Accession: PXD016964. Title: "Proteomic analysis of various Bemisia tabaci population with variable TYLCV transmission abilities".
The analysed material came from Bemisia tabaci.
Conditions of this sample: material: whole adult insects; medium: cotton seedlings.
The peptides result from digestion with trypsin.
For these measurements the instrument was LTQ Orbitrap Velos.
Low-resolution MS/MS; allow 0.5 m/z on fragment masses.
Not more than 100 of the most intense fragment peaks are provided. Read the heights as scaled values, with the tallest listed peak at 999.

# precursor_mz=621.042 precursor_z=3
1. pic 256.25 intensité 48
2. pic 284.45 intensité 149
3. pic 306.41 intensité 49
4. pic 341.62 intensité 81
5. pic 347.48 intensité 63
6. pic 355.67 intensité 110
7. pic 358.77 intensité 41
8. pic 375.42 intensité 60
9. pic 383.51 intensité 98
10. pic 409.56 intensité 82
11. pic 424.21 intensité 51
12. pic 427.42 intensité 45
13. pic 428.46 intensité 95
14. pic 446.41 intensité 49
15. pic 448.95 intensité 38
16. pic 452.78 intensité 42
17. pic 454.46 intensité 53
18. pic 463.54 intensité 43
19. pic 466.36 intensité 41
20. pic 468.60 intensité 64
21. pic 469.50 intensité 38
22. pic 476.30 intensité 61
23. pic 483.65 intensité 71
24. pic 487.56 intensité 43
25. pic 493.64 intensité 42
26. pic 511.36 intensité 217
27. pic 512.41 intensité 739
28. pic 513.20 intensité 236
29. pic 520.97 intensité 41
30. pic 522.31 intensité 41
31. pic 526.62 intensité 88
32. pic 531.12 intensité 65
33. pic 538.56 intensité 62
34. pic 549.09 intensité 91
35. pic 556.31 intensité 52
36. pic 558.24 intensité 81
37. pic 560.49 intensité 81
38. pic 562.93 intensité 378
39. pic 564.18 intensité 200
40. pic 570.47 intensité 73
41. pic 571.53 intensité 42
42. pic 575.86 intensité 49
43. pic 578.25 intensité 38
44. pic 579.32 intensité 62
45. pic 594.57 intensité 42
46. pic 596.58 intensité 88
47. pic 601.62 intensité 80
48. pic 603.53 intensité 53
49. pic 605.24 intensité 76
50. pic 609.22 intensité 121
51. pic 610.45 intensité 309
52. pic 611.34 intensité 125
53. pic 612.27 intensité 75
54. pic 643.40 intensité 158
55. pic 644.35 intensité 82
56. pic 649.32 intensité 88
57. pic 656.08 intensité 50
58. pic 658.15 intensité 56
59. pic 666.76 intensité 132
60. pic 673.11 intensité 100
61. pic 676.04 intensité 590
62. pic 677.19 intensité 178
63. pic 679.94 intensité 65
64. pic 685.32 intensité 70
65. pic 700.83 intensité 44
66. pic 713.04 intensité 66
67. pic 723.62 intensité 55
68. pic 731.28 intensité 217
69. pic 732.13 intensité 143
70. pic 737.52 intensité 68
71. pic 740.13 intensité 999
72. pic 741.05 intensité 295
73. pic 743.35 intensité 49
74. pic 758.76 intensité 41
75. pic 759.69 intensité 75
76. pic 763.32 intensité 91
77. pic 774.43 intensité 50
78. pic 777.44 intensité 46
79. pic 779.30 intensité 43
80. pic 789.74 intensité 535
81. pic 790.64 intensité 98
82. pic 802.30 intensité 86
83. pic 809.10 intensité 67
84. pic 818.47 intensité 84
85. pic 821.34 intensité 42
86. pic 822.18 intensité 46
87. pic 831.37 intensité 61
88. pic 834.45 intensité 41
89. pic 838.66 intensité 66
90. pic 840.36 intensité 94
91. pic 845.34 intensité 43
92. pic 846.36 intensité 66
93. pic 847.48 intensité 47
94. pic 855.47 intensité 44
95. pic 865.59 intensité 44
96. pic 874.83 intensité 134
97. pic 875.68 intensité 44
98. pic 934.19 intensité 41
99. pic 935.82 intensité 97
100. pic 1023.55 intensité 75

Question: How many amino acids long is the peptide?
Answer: A total of 17 residues.

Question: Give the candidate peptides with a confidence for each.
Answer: LGIVQLLTPAIVSFHPR
How sure: very high, 99%

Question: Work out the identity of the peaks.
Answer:
mz,ion
284.45,b3
383.51,b4
409.56,y3
428.46,y7^2
511.36,b5
512.41,y9^2
560.49,b11^2
562.93,y10^2
596.58,a6
643.40,y5
644.35,y5 13C
676.04,y12^2
731.28,y13-18^2
740.13,y13^2
789.74,y14^2
874.83,y16^2
935.82,b9

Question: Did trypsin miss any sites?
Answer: Missed cleavages: none.

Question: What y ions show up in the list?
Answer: y3, y5, y7, y9, y10, y12, y13, y14 and y16.

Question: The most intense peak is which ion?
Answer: m/z 740.13 = y13^2; the last 13 residues (QLLTPAIVSFHPR), charge 2+.